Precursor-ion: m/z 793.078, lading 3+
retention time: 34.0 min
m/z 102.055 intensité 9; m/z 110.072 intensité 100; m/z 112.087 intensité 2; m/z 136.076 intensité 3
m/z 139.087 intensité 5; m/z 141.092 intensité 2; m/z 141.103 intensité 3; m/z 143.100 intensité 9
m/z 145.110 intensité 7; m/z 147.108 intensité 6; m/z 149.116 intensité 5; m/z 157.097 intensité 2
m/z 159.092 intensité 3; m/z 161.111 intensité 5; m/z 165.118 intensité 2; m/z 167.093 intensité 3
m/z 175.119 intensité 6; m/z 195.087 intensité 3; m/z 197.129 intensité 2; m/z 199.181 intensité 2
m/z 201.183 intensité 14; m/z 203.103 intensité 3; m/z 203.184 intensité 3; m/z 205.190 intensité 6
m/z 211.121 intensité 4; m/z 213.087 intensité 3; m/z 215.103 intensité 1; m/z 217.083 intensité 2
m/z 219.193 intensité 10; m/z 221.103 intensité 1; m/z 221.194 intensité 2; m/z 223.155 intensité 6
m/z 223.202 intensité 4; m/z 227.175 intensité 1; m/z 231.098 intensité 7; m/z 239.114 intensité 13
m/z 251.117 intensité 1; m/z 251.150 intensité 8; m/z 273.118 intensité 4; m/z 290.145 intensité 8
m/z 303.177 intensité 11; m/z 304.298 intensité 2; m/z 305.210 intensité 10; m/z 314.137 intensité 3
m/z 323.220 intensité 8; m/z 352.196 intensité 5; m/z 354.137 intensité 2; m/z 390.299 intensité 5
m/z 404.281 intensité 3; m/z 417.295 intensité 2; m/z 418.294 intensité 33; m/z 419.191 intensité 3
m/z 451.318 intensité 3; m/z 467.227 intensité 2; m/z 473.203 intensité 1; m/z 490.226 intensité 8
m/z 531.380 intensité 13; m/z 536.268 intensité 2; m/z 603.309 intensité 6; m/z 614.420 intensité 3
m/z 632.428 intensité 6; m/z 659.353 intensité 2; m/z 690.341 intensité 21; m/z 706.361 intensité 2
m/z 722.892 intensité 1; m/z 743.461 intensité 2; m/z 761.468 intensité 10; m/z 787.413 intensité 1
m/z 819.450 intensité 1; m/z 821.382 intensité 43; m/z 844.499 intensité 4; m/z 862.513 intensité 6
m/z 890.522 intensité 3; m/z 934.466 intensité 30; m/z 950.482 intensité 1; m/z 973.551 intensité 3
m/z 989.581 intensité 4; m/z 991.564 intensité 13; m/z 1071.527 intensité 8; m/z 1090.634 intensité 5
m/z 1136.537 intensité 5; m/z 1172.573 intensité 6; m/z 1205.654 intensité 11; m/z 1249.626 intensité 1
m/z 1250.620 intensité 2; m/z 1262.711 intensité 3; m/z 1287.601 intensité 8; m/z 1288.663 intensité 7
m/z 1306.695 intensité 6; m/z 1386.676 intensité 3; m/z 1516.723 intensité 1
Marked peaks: {"y2": 290.145, "y3": 419.191, "y4": 490.226, "y5": 603.309, "y6": 690.341, "y7": 821.382, "y8": 934.466, "y9": 1071.527, "y9++": 536.268, "y10": 1172.573, "y11": 1287.601, "y12": 1386.676, "b1": 418.294, "b2": 531.380, "b3": 632.428, "b4": 761.468, "b5": 862.513, "b6": 991.564, "b7": 1090.634, "b8": 1205.654, "b9": 1306.695, "y2-NH3": 273.118, "y4-NH3": 473.203, "b3-H2O": 614.420, "b4-H2O": 743.461, "b5-H2O": 844.499, "b6-H2O": 973.551, "a1": 390.299, "p-NH3+++": 787.413, "internal-TE-CO": 203.103, "internal-TE-H2O": 213.087, "internal-VD": 215.103, "internal-DT": 217.083, "internal-TH-H2O": 221.103, "internal-HL-CO": 223.155, "internal-TE": 231.098, "internal-TH": 239.114, "internal-HL": 251.150, "internal-THL": 352.196, "internal-DTHL": 467.227, "immonium E": 102.055, "immonium H": 110.072, "immonium R-NH3": 112.087, "tag ion": 305.210}
Best candidate: (itraq8)-ILTETEVDTHLMSLAERD - 0.99
Modified residues: an iTRAQ 8-plex tag on the N-terminus; Species: Acanthochromis polyacanthus; Neutral mass: 2376.212 Da

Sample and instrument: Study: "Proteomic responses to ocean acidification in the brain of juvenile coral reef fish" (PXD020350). The sample was prepared from Acanthochromis polyacanthus. Recorded for this sample: material: whole brain; time: juvenile, 5 weeks old; extract: protein, tryptic peptides, SCX fractionated; mixed channels: control and elevated CO2 (short-term, long-term, inter-generational) for sensitive and tolerant parental phenotypes. The protease here was trypsin. The mass spectrometer was Q Exactive HF.